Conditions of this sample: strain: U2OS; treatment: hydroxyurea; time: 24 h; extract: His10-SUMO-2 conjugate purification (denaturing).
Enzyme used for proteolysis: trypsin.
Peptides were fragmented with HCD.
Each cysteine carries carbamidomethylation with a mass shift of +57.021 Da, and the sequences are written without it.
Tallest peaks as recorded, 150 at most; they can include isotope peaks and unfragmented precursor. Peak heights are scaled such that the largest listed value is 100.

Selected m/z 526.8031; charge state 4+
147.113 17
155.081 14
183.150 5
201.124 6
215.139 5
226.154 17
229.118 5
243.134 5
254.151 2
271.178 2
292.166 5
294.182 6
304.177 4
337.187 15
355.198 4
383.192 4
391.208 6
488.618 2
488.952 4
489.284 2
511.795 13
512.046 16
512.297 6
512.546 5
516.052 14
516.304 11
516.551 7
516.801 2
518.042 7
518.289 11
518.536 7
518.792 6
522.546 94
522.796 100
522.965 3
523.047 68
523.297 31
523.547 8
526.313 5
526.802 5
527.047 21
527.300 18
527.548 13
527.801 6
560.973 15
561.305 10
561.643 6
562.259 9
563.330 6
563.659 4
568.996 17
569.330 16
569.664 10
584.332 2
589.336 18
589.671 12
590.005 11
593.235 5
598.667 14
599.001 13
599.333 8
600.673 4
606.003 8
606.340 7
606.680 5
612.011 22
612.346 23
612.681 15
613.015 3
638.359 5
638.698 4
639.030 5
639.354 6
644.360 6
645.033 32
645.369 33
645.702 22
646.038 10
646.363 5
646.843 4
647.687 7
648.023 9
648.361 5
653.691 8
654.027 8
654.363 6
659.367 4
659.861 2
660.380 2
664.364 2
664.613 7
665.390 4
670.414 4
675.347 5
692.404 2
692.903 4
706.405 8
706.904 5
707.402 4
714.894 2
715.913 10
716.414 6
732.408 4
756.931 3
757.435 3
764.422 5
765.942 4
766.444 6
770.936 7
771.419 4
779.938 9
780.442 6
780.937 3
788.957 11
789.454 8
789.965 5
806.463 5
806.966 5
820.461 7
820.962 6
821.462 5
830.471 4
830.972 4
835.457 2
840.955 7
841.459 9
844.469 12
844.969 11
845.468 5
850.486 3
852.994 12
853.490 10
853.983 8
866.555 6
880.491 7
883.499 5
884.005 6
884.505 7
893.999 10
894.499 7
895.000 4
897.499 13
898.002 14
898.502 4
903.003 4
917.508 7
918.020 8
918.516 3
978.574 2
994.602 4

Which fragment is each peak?
147.113: y1 +K, 294.182: y2 +F, 978.574: y8, 732.408: y12^2, 488.618: y12^3, 788.957: y13^2 +L, 852.994: y14^2 +Q, 568.996: y14^3, 917.508: y15^2 +E, 612.011: y15^3, 645.033: y16^3 +V, 271.178: b2 +[+43.0058]-KV, 884.505: b7, 660.380: y5-NH3, 844.469: y14-NH3^2, 254.151: b2-NH3, 383.192: b3-NH3, 840.955: b14-NH3^2, 897.499: b15-NH3^2, 522.546: precursor-NH3^4, 526.802: precursor^4, 488.952: y12^3 isotope, 489.284: y12^3 2nd isotope, 522.796: precursor-NH3^4 isotope, 523.047: precursor-NH3^4 2nd isotope, 523.297: precursor-NH3^4 3rd isotope, 569.330: y14^3 isotope, 569.664: y14^3 2nd isotope, 612.346: y15^3 isotope, 612.681: y15^3 2nd isotope, 613.015: y15^3 3rd isotope, 645.369: y16^3 isotope, 645.702: y16^3 2nd isotope, 646.038: y16^3 3rd isotope, 789.454: y13^2 isotope, 841.459: b14-NH3^2 isotope, 844.969: y14-NH3^2 isotope, 845.468: y14-NH3^2 2nd isotope, 853.490: y14^2 isotope, 898.002: b15-NH3^2 isotope, 898.502: b15-NH3^2 2nd isotope

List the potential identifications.
[+43.0058]-KVEQLSRELSTLRNLFK (prob. 99%)

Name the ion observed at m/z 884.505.
m/z 884.505 represents b7, namely the first 7 residues (KVEQLSR), charge 1+.

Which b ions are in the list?
b2 and b7.

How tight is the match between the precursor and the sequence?
From the calculated m/z, 526.8023, an error of +1.5 ppm follows.